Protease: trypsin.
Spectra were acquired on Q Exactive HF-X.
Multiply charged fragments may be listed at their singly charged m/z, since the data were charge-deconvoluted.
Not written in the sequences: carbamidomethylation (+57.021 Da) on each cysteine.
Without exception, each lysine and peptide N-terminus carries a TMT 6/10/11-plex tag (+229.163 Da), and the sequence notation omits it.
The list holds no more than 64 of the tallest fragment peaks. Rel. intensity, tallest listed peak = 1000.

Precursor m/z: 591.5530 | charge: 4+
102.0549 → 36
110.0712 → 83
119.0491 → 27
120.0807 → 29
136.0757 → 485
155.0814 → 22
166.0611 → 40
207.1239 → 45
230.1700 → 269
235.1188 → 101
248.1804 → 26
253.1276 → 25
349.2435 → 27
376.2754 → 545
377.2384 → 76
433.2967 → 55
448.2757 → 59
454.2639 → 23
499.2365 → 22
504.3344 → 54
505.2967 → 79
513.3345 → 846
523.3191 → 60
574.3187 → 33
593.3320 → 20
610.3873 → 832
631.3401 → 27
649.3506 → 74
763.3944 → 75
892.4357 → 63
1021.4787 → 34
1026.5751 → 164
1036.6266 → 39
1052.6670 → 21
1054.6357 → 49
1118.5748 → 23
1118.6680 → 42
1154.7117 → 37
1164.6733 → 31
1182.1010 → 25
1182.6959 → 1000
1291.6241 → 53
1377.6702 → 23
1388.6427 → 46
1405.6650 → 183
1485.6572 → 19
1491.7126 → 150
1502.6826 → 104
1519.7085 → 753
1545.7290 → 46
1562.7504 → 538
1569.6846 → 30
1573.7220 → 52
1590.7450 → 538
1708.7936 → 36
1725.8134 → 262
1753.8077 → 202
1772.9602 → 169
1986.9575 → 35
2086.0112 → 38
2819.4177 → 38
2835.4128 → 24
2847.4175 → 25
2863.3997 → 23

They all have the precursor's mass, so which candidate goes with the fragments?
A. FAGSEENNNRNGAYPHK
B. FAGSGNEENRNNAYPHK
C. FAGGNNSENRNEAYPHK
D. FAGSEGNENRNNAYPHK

Select B (FAGSGNEENRNNAYPHK). b and y ions with a match: 10 for A, 16 for B, 10 for C and 14 for D.

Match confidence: high, 99%
Matched peaks:
y1: 376.2754
y2: 513.3345
y3: 610.3873
y16: 1986.9575
b1: 377.2384
b2: 448.2757
b3: 505.2967
b5: 649.3506
b6: 763.3944
b7: 892.4357
b8: 1021.4787
b10: 1291.6241
b11: 1405.6650
b12: 1519.7085
b13: 1590.7450
b14: 1753.8077
b4-H2O: 574.3187
b5-H2O: 631.3401
b11-NH3: 1388.6427
b12-NH3: 1502.6826
b13-NH3: 1573.7220
a1: 349.2435
a11: 1377.6702
a12: 1491.7126
a13: 1562.7504
a14: 1725.8134
parent 2+: 1182.1010
int(PH-CO): 207.1239
int(PH): 235.1188
int(NRNN): 499.2365
immonium E: 102.0549
immonium H: 110.0712
immonium F: 120.0807
immonium Y: 136.0757
tag ion: 230.1700